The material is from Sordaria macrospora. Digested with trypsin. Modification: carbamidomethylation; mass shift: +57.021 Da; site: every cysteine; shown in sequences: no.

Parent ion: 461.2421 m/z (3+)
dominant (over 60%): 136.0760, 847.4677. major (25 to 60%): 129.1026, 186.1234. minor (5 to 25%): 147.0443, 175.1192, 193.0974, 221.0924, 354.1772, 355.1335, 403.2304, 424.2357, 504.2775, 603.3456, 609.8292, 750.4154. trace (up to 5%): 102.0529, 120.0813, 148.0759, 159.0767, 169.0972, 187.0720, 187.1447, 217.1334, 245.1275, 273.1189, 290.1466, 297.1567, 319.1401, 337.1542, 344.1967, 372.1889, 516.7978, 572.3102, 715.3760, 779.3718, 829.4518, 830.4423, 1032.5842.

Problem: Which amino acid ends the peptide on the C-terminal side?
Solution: Arginine [R].

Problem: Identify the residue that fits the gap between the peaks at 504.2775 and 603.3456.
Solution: gap=99.0681; residue=valine (V); residue mass=99.0684

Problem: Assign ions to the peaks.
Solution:
y1 175.1192
y2 290.1466
y3 403.2304
y4 504.2775
y5 603.3456
y6 750.4154
y7 847.4677
y7^2 424.2357
y9 1032.5842
y9^2 516.7978
y11^2 609.8292
b2 221.0924
b7 779.3718
y2-NH3 273.1189
y7-H2O 829.4518
y7-NH3 830.4423
y10-H2O^2 572.3102
a2 193.0974
int. GE-CO 159.0767
int. GK 186.1234
int. GE 187.0720
int. PF-CO 217.1334
int. PF 245.1275
int. PFV 344.1967
int. GEGK 372.1889
imm(F) 120.0813
imm(Y) 136.0760

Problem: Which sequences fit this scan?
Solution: YGEGKPFVTLDR [99%]

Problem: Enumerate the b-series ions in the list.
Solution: b2 and b7.

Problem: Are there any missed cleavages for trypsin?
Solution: Count: 0.

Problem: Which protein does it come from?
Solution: Phosphoribosylformylglycinamidine synthase (SMACR_03769, A0A8S8ZIR4), residues 1018 to 1029.